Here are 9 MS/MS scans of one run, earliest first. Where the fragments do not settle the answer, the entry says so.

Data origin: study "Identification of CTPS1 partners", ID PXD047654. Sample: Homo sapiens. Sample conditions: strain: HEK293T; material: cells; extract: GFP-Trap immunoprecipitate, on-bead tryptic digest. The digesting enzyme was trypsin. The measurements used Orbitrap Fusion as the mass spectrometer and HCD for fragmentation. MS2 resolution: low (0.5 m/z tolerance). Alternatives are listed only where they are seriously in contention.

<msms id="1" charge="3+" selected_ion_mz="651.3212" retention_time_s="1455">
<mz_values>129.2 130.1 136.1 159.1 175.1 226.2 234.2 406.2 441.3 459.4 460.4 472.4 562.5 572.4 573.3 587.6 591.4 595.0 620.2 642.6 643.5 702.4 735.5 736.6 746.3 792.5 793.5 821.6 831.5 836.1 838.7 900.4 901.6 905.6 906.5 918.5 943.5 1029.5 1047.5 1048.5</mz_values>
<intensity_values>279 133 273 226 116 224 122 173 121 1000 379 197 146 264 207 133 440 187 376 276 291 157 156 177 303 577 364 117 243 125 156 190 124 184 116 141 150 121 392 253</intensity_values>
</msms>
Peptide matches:
- KDAEEEESELGYIPKSK (confident, 99%)
Peak annotations: 129.2: y1-H2O, 136.1: Y immonium, 226.2: b2-H2O, 234.2: y2, 441.3: y4-H2O, 459.4: y4, 460.4: y4 13C, 572.4: y5, 702.4: b6, 735.5: y6, 792.5: y7, 793.5: y7 13C, 831.5: b7, 900.4: b8-H2O, 901.6: b8-H2O 13C, 905.6: y8, 906.5: y8 13C, 918.5: b8, 1029.5: b9-H2O, 1047.5: b9, 1048.5: b9 13C

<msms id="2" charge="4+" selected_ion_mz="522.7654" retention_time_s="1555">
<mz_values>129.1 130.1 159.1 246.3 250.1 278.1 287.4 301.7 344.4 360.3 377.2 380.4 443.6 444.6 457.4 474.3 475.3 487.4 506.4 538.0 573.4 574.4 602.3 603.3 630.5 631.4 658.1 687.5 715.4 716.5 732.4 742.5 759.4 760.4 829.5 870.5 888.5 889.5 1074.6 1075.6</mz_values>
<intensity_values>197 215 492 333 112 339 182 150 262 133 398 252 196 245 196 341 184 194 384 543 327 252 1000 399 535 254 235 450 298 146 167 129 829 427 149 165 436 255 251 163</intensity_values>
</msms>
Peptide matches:
- VTRMNINGQWEGEVNGRK (confident, 99%)
Peak annotations: 129.1: y1-H2O, 130.1: y1-NH3, 159.1: W immonium, 287.4: y5^2, 301.7: b5^2, 360.3: y3, 380.4: y7^2, 457.4: y4-NH3, 474.3: y4, 538.0: y9^2, 573.4: y5, 602.3: b5, 603.3: b5 13C, 630.5: y11^2, 687.5: y12^2, 715.4: b6, 716.5: b6 13C, 742.5: y7-NH3, 759.4: y7, 760.4: y7 13C, 829.5: b7, 870.5: y8-H2O, 888.5: y8, 889.5: y8 13C, 1074.6: y9, 1075.6: y9 13C

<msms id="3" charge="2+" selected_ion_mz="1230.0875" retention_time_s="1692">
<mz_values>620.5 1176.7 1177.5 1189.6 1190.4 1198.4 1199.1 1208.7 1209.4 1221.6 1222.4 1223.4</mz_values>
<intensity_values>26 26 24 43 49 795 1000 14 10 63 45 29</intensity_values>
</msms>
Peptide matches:
- FGQGGAGPVGGQGPRGM[Oxidation]GPGTPAGYGR (possible, 60%)
Peak annotations: 620.5: y6

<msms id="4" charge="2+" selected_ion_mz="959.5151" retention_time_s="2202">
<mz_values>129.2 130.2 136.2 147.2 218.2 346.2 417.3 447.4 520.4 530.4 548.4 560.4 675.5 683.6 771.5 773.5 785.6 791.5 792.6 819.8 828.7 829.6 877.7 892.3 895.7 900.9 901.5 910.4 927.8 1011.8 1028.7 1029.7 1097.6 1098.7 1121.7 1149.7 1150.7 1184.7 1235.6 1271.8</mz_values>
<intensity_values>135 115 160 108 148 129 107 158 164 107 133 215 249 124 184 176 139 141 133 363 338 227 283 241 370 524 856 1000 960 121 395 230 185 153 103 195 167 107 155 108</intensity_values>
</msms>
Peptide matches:
- KALEQLNGFELAGRPM[Oxidation]K (probable, 90%)
Peak annotations: 129.2: y1-H2O, 147.2: y1, 530.4: y4-NH3, 675.5: y6, 683.6: b6, 771.5: y7-NH3, 895.7: y16^2, 1121.7: y10, 1235.6: y11

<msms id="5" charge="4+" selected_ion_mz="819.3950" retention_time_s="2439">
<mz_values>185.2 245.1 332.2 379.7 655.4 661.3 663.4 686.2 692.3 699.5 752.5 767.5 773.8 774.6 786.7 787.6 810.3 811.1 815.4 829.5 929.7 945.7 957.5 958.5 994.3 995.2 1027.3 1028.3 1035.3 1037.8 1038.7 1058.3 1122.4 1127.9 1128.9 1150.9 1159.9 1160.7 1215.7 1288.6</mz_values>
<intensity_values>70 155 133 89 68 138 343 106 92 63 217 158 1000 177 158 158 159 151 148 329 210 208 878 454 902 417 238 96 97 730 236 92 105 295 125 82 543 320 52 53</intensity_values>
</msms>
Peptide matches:
- [Acetyl]-MESRDPAQPM[Oxidation]SPGEATQSGARPADRYGLLK (probable, 90%)
Peak annotations: 379.7: b6^2, 661.3: b5, 663.4: y19^3, 692.3: y20^3, 773.8: y22^3, 786.7: b14^2, 829.5: b7, 945.7: y18^2, 957.5: b8, 958.5: b8 13C, 994.3: y19^2, 1037.8: y20^2, 1122.4: b21^2, 1150.9: y22-H2O^2, 1159.9: y22^2, 1288.6: b11

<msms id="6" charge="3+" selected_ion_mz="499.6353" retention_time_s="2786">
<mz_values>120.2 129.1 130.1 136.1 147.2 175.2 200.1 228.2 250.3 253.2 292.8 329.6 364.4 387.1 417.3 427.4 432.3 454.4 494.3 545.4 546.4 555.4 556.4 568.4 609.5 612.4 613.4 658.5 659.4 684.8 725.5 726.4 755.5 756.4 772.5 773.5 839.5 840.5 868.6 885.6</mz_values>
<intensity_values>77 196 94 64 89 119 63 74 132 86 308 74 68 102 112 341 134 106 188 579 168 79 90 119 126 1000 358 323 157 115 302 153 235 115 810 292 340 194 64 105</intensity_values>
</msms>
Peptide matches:
- LRNDLLNIIREK (confident, 99%)
Peak annotations: 129.1: y1-H2O, 147.2: y1, 250.3: b4^2, 253.2: b2-NH3, 387.1: y6^2, 432.3: y3, 545.4: y4, 546.4: y4 13C, 612.4: b5, 613.4: b5 13C, 658.5: y5, 659.4: y5 13C, 725.5: b6, 726.4: b6 13C, 755.5: y6-NH3, 756.4: y6-NH3 13C, 772.5: y6, 773.5: y6 13C, 839.5: b7, 840.5: b7 13C, 868.6: y7-NH3, 885.6: y7

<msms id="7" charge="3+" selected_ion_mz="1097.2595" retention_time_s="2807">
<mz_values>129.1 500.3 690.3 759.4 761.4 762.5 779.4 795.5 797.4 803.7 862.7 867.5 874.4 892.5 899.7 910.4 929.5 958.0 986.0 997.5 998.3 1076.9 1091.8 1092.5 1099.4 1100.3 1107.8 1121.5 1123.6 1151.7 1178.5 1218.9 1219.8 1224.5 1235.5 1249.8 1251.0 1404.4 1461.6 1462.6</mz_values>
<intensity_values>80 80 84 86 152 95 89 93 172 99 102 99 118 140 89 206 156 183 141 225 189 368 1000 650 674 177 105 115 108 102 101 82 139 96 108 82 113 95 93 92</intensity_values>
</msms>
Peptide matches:
- RQRHELLLGAGSGPGAGQQQATPGALLQAGPPR (possible, 60%)
Peak annotations: 129.1: a1, 690.3: b5-NH3, 958.0: y20^2 or b19^2, 1076.9: y11, 1099.4: b22-NH3^2, 1107.8: b22^2, 1235.5: y27^2, 1461.6: b30^2

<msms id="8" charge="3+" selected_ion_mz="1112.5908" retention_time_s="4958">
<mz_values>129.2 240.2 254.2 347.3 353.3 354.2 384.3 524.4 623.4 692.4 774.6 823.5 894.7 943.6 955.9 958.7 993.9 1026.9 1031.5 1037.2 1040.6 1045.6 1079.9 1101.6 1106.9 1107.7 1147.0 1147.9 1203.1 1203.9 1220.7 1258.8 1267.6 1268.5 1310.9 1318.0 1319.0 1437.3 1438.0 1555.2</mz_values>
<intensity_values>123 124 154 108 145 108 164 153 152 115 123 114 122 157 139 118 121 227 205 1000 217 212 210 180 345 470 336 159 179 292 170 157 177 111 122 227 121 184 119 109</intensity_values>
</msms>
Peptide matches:
- VEQDTETKITISSLQDLTLYNPERTITVK (probable, 90%)
Peak annotations: 129.2: y1-H2O, 347.3: y3, 774.6: y13^2, 943.6: y8, 955.9: y25^3, 993.9: y26^3 or b18-NH3^2, 1040.6: y9-NH3, 1079.9: y28^3, 1106.9: precursor-H2O^3, 1147.0: y20^2, 1203.1: y21^2, 1220.7: y10, 1267.6: y22^2, 1318.0: y23^2

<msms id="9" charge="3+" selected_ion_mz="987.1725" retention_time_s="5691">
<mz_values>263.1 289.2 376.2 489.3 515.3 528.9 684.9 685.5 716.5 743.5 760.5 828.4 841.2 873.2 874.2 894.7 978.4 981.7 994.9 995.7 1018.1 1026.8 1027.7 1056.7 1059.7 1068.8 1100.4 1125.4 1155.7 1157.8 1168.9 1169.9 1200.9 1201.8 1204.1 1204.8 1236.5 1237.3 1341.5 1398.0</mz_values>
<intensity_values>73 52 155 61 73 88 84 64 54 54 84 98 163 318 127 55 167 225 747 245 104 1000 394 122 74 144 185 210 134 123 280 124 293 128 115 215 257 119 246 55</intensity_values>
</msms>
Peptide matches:
- FDLLASNFPPLPGSSSRM[Oxidation]PGELVLENR (probable, 90%)
Peak annotations: 263.1: b2, 289.2: y2, 376.2: b3, 489.3: b4, 684.9: y19^3, 685.5: b13^2, 873.2: y16^2, 978.4: y18^2, 1026.8: y19^2, 1100.4: y20^2 or b21-H2O^2, 1155.7: y10-H2O, 1200.9: y22^2, 1236.5: y23^2, 1398.0: y26-H2O^2